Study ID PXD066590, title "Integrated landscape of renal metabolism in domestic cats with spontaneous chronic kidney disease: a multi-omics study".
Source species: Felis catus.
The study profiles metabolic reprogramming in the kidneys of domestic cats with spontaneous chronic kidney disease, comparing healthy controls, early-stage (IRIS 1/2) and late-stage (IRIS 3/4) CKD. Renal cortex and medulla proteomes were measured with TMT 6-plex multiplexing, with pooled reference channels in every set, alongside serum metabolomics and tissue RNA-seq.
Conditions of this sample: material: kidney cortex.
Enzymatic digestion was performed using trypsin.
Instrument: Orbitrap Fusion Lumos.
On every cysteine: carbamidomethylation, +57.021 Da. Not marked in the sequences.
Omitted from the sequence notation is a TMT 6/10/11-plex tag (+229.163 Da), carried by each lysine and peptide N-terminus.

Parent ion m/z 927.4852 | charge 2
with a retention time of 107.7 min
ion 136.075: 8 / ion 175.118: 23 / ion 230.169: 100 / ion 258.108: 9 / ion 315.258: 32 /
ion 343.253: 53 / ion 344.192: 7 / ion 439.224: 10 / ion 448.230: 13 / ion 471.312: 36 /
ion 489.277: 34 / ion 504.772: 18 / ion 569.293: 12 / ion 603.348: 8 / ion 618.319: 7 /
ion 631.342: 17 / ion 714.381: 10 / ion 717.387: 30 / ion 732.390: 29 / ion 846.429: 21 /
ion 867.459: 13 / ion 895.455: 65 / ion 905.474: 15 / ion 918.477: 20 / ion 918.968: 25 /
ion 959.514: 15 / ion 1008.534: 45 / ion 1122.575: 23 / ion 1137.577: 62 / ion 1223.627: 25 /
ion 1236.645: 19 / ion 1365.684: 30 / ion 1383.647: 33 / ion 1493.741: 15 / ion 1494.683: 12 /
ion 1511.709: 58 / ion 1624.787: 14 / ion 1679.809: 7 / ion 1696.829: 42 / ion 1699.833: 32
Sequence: LQCTYIEVEQVSR (0.99)
Modified residues: only the fixed ones; Calculated monoisotopic mass: 1852.9556 Da; Intensity explained: 84%; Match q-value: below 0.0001; Source protein: Secernin-2 (SCRN2, A0ABI8AJR8); Species: Felis catus; Order not shown by the fragments: V11-S12
Annotation: 230.169 is tag ion, 895.455 is b_5, 1137.577 is b_7, 1511.709 is y_12, 343.253 is b_1, 1008.534 is b_6, 471.312 is b_2, 489.277 is y_4, 1383.647 is y_11, 315.258 is a_1, 1365.684 is b_9, 717.387 is y_6, 732.390 is b_4, 918.968 is precursor-NH3^2, 1223.627 is y_10, 175.118 is y_1, 1122.575 is y_9, 846.429 is y_7, 918.477 is precursor-H2O^2, 1236.645 is b_8, 631.342 is b_3, 959.514 is y_8, 1493.741 is b_10, 867.459 is a_5, 1494.683 is y_12-NH3, 714.381 is b_4-H2O, 258.108 is int. EQ, 603.348 is a_3, 136.075 is imm. Y, 618.319 is y_5, 344.192 is y_3-NH3